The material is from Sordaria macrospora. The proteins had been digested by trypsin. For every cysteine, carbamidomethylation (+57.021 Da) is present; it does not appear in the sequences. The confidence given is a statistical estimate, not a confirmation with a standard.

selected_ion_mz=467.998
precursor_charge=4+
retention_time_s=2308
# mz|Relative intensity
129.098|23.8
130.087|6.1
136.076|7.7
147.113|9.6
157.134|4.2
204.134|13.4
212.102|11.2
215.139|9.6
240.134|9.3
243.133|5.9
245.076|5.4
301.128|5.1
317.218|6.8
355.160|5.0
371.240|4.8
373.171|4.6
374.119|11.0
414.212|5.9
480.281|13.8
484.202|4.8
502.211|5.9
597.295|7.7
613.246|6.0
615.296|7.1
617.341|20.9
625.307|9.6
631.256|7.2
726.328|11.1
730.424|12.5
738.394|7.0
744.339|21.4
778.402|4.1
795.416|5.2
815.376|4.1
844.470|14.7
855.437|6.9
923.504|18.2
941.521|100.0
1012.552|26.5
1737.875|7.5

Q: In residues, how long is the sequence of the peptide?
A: Length: 16 residues.

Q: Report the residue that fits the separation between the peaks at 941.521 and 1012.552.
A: The observed gap, 71.031, agrees with the residue mass of alanine (A), 71.037.

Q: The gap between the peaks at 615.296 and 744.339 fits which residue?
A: Peak-to-peak difference 129.043; matches glutamate (E), residue mass 129.043.

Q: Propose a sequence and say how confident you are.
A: IEKDEEIAPNLHYLGK (0.99)

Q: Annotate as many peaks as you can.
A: y1-NH3 130.087, immonium Y 136.076, y1 147.113, y2 204.134, int PN 212.102, a2 215.139, b2 243.133, int DE 245.076, int HY 301.128, y3 317.218, int EKD-H2O 355.160, int EKD 373.171, int DEE 374.119, int LHY 414.212, y4 480.281, int EKDE 502.211, b5 615.296, y5 617.341, int PNLHY 625.307, b6-H2O 726.328, y6 730.424, int PNLHYL 738.394, b6 744.339, y7 844.470, y8 941.521, y9 1012.552, y15-H2O 1737.875

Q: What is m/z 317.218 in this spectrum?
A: The ion y3 accounts for m/z 317.218: the last 3 residues (LGK), charge 1+.

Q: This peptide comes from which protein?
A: CwfJ domain-containing protein (SMACR_05975, A0A8S8ZQS8), residues 81 to 96.